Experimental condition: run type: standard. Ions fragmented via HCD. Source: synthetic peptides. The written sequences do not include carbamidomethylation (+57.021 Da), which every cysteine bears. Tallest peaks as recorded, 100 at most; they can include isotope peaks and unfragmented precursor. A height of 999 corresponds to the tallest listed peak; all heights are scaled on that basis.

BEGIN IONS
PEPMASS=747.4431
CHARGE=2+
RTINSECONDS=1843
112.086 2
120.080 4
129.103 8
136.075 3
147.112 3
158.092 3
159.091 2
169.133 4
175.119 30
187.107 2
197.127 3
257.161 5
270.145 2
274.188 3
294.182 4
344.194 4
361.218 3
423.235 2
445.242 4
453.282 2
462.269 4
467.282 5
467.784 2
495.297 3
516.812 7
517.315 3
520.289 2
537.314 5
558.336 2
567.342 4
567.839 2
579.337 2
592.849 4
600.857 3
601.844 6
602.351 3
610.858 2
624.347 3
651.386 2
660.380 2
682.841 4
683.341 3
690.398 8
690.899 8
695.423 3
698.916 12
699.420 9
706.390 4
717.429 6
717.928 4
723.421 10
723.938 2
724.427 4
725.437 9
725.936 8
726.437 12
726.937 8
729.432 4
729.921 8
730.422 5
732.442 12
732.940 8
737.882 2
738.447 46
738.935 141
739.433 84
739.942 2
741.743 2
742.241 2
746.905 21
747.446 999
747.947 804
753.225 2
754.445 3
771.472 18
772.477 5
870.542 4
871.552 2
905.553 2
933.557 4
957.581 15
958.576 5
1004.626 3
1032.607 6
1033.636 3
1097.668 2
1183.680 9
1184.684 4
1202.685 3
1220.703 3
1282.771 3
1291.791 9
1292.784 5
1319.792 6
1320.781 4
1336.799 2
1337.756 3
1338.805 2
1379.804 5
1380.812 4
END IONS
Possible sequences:
- PPVSRSVPLVTSVR - 99%
Modified residues: none
Molecular formula: C66H116N20O19
Theoretical neutral mass: 1492.8726 Da
Mass error: -0.6 ppm
Intensity explained: 93%
Bond coverage: 10 of 13
Neutral mass: 1492.872 Da
Residues the ladder does not order: P2-V3, S4-R5, P8-L9
Assigned peaks:
112.09 immonium R-NH3
158.09 y_1-NH3
169.13 internal PV-CO
175.12 y_1
187.11 internal VS
197.13 internal PV
257.16 y_2-NH3
274.19 y_2
294.18 b_3
344.19 y_3-NH3
361.22 y_3
445.24 y_4-NH3
462.27 y_4
467.28 b_9 2+
467.78 b_9 2+ M+1
516.81 b_10 2+
517.32 b_10 2+ M+1
520.29 b_5-NH3
537.31 b_5
558.34 b_11-H2O 2+
567.34 b_11 2+
567.84 b_11 2+ M+1
600.86 y_11 2+
601.84 b_12-H2O 2+
602.35 b_12-H2O 2+ M+1
610.86 b_12 2+
624.35 b_6
651.39 b_13-H2O 2+
660.38 b_13 2+
690.40 y_13-NH3 2+
690.90 y_13-NH3 2+ M+1
695.42 a_7
698.92 y_13 2+
699.42 y_13 2+ M+1
706.39 b_7-NH3
723.42 b_7
724.43 b_7 M+1
738.45 precursor-H2O 2+
738.94 precursor-NH3 2+
739.43 precursor-NH3 2+ M+1
747.45 precursor 2+
747.95 precursor 2+ M+1
754.45 y_7-NH3
771.47 y_7
772.48 y_7 M+1
870.54 y_8
871.55 y_8 M+1
905.55 a_9
933.56 b_9
957.58 y_9
958.58 y_9 M+1
1004.63 a_10
1032.61 b_10
1183.68 y_11-NH3
1184.68 y_11-NH3 M+1
1202.69 b_12-H2O
1220.70 b_12
1282.77 y_12-NH3
1319.79 b_13
1379.80 y_13-NH3
1380.81 y_13-NH3 M+1